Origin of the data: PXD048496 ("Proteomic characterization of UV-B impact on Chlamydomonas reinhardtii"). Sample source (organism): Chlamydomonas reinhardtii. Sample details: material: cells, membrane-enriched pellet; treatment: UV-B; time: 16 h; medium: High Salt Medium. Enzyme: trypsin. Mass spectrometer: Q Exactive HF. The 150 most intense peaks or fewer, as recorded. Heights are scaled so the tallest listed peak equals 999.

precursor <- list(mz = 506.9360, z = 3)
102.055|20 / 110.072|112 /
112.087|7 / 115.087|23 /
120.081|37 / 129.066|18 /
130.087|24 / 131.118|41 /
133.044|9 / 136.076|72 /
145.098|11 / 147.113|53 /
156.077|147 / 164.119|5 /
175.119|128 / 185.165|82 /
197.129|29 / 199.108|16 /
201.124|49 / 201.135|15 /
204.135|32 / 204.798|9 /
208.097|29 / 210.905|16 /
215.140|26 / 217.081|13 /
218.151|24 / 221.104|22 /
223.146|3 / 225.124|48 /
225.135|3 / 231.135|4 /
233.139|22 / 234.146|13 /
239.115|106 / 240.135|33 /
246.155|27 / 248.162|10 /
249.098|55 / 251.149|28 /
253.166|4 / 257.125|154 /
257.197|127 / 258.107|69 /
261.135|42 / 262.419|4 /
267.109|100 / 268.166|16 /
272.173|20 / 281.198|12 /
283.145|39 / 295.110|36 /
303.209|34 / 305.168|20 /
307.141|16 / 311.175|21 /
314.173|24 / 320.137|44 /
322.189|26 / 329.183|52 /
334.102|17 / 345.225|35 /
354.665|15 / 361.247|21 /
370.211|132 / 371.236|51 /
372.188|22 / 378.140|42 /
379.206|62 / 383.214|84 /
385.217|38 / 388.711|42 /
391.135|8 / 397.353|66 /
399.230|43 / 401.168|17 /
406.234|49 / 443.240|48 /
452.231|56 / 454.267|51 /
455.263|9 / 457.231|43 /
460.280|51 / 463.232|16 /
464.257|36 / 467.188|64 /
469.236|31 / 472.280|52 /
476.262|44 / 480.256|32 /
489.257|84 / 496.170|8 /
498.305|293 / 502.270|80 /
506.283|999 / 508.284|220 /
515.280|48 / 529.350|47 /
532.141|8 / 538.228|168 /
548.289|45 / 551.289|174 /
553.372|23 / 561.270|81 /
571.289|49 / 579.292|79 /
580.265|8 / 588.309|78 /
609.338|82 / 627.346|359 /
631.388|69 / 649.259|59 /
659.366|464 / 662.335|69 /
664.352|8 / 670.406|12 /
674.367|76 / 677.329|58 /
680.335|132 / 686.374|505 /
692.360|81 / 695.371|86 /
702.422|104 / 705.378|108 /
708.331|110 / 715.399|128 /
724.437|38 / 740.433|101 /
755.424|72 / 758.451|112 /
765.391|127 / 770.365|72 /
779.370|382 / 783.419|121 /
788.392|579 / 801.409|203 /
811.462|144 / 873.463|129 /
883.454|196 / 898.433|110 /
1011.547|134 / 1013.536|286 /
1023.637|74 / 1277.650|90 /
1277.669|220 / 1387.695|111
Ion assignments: y1 +H at 156.077 | y2 +T at 257.125 | y2++ at 129.066 | y3 +L at 370.211 | y4 +K at 498.305 | y5 +E at 627.346 | y5++ at 314.173 | y6 +L at 740.433 | y7 +A at 811.462 | y7++ at 406.234 | y9 +AE at 1011.547 | y11 +HE at 1277.650 | b3 +LQH at 379.206 | b5 +EA at 579.292 | b6 +E at 708.331 | b6++ at 354.665 | b7 +A at 779.370 | y2-H2O at 239.115 | y5-H2O at 609.338 | y5-H2O++ at 305.168 | y12-H2O at 1387.695 | b2-NH3 at 225.124 | b5-H2O at 561.270 | a6 at 680.335 | int EAEA at 401.168 | int HEAE at 467.188 | int EKLT at 472.280 | immonium E at 102.055 | immonium H at 110.072
Best candidate: LQHEAEALEKLTH (high, 99%)
Modifications: none
Molecular formula: C66H107N19O22
Error: +1.6 ppm
Explained intensity: 26%
Bond coverage: 11 of 12
Protein: Uncharacterized protein (CHLRE_06g293850v5, A8JFK6)
Residues: 267-279
Organism: Chlamydomonas reinhardtii
Neutral mass: 1517.786 Da